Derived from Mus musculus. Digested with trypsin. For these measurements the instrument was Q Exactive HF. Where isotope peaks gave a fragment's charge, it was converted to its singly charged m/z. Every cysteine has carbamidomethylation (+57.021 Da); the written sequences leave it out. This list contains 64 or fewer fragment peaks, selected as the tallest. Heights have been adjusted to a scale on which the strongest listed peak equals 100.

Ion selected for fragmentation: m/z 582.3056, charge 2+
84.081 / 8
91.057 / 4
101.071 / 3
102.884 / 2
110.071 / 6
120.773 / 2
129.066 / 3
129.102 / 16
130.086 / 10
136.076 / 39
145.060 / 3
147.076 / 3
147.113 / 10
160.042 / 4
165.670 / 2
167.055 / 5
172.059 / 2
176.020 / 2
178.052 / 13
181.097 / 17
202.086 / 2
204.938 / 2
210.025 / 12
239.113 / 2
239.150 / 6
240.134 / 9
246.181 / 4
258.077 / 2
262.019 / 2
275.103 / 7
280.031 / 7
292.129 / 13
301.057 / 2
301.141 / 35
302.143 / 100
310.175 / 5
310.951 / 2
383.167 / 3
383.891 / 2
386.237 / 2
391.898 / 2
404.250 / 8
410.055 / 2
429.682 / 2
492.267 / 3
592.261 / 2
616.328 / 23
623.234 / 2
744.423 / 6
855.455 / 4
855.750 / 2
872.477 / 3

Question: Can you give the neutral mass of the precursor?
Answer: M = (m/z − 1.00728) × 2 = 1162.597 Da.

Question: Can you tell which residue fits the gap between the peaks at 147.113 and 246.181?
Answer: A difference of 99.068 is observed; it matches valine (V), residue mass 99.068.

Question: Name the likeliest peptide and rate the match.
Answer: YQQKPDGTVK
Confidence: 99%

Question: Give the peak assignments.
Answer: 84.081 is immonium K-NH3, 101.071 is immonium Q, 129.102 is y1-H2O, 130.086 is y1-NH3, 136.076 is immonium Y, 147.113 is y1, 246.181 is y2, 275.103 is b2-NH3, 292.129 is b2, 386.237 is y4-H2O, 404.250 is y4, 616.328 is y6, 744.423 is y7, 855.455 is y8-NH3, 872.477 is y8

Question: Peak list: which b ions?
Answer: b2.

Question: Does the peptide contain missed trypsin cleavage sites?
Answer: Missed cleavages: none.

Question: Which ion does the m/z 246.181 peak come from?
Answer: The peak at m/z 246.181 is y2: the last 2 residues (VK), charge 1+.